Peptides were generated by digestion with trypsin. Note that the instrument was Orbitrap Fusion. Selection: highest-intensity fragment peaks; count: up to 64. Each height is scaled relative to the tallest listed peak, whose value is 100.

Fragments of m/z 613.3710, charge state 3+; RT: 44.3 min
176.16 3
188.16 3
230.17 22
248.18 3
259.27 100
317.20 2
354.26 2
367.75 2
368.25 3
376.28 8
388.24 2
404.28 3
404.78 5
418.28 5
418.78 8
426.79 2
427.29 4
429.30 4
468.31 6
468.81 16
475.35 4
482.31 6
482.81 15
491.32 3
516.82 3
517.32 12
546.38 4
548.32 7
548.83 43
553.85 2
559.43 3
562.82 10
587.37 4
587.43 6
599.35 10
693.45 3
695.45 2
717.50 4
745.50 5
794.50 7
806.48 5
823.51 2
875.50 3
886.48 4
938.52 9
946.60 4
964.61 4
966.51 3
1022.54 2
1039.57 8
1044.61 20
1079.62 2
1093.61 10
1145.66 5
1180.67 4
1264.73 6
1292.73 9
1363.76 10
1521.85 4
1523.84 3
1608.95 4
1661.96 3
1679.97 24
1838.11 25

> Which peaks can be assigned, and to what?
y1 +K(+229.16)	376.28
y2 +V	475.35
y3 +A	546.38
y4 +F	693.45
y5 +T	794.50
y8 +PSD	1093.61
b1 +(+229.16)-S	317.20
b2 +A	388.24
b3 +K(+229.16)	745.50
b6 +PSD	1044.61
b7 +T	1145.66
b8 +F	1292.73
b9 +A	1363.76
a3	717.50
a8	1264.73
parent	1838.11
tag ion	230.17

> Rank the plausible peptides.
{"(+229.16)-SAK(+229.16)PSDTFAVK(+229.16)": 0.99}

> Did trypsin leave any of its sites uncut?
Count: 0.

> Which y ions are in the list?
y1, y2, y3, y4, y5 and y8.